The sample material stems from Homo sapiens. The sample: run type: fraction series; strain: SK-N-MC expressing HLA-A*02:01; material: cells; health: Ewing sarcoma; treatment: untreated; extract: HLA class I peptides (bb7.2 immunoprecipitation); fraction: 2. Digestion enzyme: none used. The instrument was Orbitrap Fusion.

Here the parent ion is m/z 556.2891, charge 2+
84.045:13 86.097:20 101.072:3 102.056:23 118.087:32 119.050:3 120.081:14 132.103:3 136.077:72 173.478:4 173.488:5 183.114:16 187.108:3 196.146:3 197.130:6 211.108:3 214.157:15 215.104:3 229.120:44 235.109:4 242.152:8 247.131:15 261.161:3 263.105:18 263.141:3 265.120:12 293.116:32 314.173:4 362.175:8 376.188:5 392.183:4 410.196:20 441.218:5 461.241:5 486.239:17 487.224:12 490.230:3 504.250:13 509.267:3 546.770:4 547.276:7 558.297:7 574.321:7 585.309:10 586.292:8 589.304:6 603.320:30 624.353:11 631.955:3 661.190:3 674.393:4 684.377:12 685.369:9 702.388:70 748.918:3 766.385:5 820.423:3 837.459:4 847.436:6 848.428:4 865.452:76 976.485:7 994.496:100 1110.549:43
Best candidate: QIFDVVYEV
Certainty: 99%
Formula: C53H78N10O16 | Precursor mass error: +3.5 ppm | Intensity explained: 82% | Backbone bonds with an ion: 6 of 8 | Measured neutral mass: 1110.564 Da | Order taken from the database: Q1-I2, F3-D4
Assigned peaks: imm E-H2O = 84.05, imm L/I = 86.10, a1 = 101.07, imm E = 102.06, y1 = 118.09, imm F = 120.08, imm Y = 136.08, DV-CO internal = 187.11, a2 = 214.16, DV internal = 215.10, y2-H2O = 229.12, FD-CO internal = 235.11, b2 = 242.15, y2 = 247.13, IF internal = 261.16, FD internal = 263.11, VY internal = 263.14, YE-CO internal = 265.12, YE internal = 293.12, DVV internal = 314.17, FDV internal = 362.18, IFD internal = 376.19, y3-H2O = 392.18, y3 = 410.20, FDVV internal = 461.24, b4-H2O = 486.24, b4-NH3 = 487.22, b4 = 504.25, y4 = 509.27, b5-H2O = 585.31, b5-NH3 = 586.29, b5 = 603.32, a6 = 674.39, b6-H2O = 684.38, b6 = 702.39, a7 = 837.46, b7-H2O = 847.44, b7-NH3 = 848.43, b7 = 865.45, b8-H2O = 976.49, b8 = 994.50